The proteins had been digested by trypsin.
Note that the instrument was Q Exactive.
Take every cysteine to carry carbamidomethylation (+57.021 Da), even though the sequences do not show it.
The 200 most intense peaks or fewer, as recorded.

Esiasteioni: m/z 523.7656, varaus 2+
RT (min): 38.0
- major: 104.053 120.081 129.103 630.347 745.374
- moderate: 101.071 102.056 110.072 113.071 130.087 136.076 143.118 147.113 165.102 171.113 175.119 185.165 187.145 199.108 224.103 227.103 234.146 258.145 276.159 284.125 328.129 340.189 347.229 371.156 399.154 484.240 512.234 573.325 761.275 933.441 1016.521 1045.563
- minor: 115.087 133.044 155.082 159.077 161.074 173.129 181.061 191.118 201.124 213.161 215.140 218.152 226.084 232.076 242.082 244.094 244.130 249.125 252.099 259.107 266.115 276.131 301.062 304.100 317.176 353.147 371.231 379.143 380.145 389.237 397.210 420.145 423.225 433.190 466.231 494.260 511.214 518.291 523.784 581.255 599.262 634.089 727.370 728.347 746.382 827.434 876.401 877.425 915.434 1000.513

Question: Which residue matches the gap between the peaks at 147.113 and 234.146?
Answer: That is a gap of 87.033, so it matches serine (S) (residue mass 87.032).

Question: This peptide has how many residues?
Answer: Peptide length = 10 residues.

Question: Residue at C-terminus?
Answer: It is lysine (K).

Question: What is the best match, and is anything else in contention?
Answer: IGMN[Deamidated]GPELSK
Confidence: 99%

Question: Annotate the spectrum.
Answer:
102.056  Imm-E
104.053  Imm-M
129.103  y1-H2O
130.087  y1-NH3
143.118  a2
147.113  y1
171.113  b2
234.146  y2
266.115  internal-GPE-H2O
284.125  internal-GPE
340.189  internal-PEL
347.229  y3
397.210  internal-GPEL
399.154  internal-N[Deamidated]GPE
573.325  y5
630.347  y6
727.370  y7-H2O
728.347  y7-NH3
745.374  y7
746.382  y7+i
915.434  y9-H2O
933.441  y9

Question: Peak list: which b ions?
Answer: b2.

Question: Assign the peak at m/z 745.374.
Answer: You are looking at y7 at m/z 745.374, which corresponds to the last 7 residues (NGPELSK), charge 1+.

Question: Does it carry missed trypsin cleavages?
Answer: None were missed.

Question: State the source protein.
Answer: Cytidylate kinase (rpsA, A0A0B7GP67, Treponema phagedenis), residues 311 to 320.